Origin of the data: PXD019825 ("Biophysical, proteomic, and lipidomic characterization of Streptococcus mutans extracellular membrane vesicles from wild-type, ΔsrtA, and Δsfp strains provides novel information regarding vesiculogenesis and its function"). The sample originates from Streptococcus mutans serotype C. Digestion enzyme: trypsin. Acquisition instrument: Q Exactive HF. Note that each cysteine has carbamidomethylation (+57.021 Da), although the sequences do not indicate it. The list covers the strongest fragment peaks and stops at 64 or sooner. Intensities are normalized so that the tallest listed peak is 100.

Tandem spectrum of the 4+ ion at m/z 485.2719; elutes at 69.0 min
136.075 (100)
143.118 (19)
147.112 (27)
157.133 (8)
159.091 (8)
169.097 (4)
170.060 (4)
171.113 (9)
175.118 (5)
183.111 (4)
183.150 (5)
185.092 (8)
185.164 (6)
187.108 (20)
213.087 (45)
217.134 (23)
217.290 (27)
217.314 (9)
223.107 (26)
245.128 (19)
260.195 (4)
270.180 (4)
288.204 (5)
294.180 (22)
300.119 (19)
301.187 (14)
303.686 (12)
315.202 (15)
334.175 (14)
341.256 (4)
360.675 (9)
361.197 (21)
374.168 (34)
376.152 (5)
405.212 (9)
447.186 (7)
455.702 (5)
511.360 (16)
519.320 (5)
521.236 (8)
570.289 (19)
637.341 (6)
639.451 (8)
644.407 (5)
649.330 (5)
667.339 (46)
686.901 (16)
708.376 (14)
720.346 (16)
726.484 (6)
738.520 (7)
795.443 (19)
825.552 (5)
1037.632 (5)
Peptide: KKLVVAVSPDYAPFEFK
ID confidence: almost certain
Also possible: n/a
Mods: none
Chemical formula: C94H144N20O24
Theoretical neutral mass: 1937.0662 Da
Precursor mass error: -4.0 ppm
Matched intensity: 44%
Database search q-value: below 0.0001
Source protein: Transporter substrate-binding domain-containing protein (IGS65_004040, A0AAX1K640)
Residues: 38-54
Taxon: Streptococcus mutans
Precursor neutral mass: 1937.058 Da
Order not shown by the fragments: K1-A6, P9-D10, Y11-A12, F14-E15
Matched peaks:
  147.112 y1
  294.180 y2
  570.289 y4
  667.339 y5
  334.175 y5²⁺
  639.451 b6
  738.520 b7
  825.552 b8
  1037.632 b10
  519.320 b10²⁺
  405.212 y3-H2O
  649.330 y5-H2O
  270.180 VVA internal
  300.119 SPD internal
  341.256 KLV internal
  374.168 PFE internal
  447.186 PDYA internal
  521.236 PFEF internal
  136.075 immonium Y